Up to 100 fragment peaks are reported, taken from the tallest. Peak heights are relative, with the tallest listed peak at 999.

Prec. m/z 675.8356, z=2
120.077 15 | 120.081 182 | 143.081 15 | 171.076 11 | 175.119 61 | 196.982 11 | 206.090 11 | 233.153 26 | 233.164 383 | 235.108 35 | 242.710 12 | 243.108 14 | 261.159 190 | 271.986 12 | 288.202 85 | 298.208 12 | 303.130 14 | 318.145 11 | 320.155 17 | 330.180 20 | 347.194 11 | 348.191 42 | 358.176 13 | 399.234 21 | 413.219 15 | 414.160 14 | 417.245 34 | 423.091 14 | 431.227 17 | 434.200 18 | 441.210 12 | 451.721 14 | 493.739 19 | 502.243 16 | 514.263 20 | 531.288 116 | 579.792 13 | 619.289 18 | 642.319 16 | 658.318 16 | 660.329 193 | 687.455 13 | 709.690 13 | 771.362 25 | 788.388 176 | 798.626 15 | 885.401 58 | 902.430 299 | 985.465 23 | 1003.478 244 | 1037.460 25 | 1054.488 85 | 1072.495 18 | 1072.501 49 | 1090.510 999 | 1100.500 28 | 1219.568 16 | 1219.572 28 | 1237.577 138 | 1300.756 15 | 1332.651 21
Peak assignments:
175.119: y1
288.202: y2
417.245: y3
531.288: y4
660.329: y5
788.388: y6
902.430: y7
451.721: y7(2+)
1003.478: y8
502.243: y8(2+)
1090.510: y9
1237.577: y10
619.289: y10(2+)
261.159: b2
348.191: b3
399.234: y3-18
514.263: y4-17
642.319: y5-18
771.362: y6-17
885.401: y7-17
985.465: y8-18
1072.501: y9-18
1219.572: y10-18
330.180: b3-18
431.227: b4-18
233.164: a2
235.108: internal FS
243.108: internal NQ
303.130: internal STN
120.081: immonium F
Proposed peptide: IFSTNQENELR
P(correct): 0.99
Modified residues: none; Formula: C57H91N17O21; Theoretical neutral mass: 1349.6575 Da; Mass error: -0.7 ppm; Explained intensity: 87%; Bond coverage: 10 of 10; From protein: Phosphoribosylaminoimidazole-succinocarboxamide synthase (purC, P65891); Species: Staphylococcus aureus; Observed mass: 1349.657 Da; Residues whose order the peaks leave open: none

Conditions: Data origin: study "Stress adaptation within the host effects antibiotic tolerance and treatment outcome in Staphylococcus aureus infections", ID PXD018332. Source species: Staphylococcus aureus. Experimental condition: extract: insoluble protein fraction, trypsin digest. Cleaved with trypsin. The data come from Q Exactive.